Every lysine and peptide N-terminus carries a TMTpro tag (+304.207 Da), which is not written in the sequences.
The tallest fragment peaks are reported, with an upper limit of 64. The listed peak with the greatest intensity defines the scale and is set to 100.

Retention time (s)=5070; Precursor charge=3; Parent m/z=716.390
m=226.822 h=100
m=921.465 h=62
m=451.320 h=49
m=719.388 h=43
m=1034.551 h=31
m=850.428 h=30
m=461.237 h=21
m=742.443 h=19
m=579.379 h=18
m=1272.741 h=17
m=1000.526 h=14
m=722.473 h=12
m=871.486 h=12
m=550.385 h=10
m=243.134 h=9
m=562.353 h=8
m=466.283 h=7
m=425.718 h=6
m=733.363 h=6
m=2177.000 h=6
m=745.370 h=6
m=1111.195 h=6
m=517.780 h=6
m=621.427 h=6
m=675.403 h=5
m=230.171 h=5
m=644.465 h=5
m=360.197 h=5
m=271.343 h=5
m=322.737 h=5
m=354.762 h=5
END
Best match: EDLGMALIEEYQK, probability 99%
Modifications: only the fixed ones
Molecular formula: C83[13C]14H157N17[15N]4O30S
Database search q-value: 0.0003
Source protein: Transcriptional regulator, TetR family (Bd2071, Q6MLE1)
Order taken from the database: E1-G4
Peaks accounted for:
| m/z | ion |
|---|---|
| 921.47 | b6 |
| 451.32 | y1 |
| 719.39 | b4 |
| 1034.55 | b7 |
| 850.43 | b5 |
| 742.44 | y3 |
| 579.38 | y2 |
| 1000.53 | y5 |
| 871.49 | y4 |
| 243.13 | internal-IE |
| 562.35 | y2-NH3 |

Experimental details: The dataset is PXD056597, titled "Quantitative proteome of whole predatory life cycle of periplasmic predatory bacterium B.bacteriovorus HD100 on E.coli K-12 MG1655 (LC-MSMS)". Derived from Bdellovibrio bacteriovorus HD100. The sample: strain: HD100 and K-12 MG1655; material: cell pellet; genotype: wild type; medium: Ca/HEPES buffer. Digestion: trypsin. The instrument in this experiment was Orbitrap Fusion Lumos.